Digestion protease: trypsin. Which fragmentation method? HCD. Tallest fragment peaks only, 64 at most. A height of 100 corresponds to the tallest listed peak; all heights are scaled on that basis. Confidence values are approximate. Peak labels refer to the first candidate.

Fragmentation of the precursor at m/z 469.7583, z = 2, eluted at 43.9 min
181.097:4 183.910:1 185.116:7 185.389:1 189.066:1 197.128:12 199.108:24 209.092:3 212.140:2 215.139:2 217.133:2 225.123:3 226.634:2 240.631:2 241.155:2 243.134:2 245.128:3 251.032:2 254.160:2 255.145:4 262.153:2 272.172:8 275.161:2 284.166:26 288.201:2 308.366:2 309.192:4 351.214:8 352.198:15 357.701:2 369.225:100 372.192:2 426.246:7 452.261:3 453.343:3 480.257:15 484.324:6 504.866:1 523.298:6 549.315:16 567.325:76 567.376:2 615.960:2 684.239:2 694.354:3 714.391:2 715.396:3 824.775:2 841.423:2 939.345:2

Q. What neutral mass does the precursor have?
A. 937.502 Da. Working: subtract the proton mass 1.00728 from the m/z, then multiply by 2.

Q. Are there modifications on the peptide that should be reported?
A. Yes, the following: cyclisation to pyroglutamate on the N-terminus.

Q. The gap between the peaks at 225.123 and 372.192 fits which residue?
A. The separation is 147.069, consistent with phenylalanine (F) at residue mass 147.068.

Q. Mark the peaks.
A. 272.172 -> y2 +PR, 369.225 -> y3 +P, 567.325 -> y5 +PT, 284.166 -> y5++, 714.391 -> y6 +F, 357.701 -> y6++, 225.123 -> b2 +(-17.03)-QI, 372.192 -> b3 +F, 254.160 -> y2-H2O, 255.145 -> y2-NH3, 351.214 -> y3-H2O, 352.198 -> y3-NH3, 452.261 -> y4-H2O, 226.634 -> y4-H2O++, 549.315 -> y5-H2O, 275.161 -> y5-H2O++, 197.128 -> a2, 181.097 -> PT-H2O internal, 199.108 -> PT internal, 217.133 -> FP-CO internal, 245.128 -> FP internal

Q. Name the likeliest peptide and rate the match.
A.
#1 (-17.03)-QIFPTPPR	secure, 99%

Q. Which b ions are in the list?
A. b2 and b3.

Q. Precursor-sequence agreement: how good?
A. The error is -0.1 ppm, given a calculated m/z of 469.7584.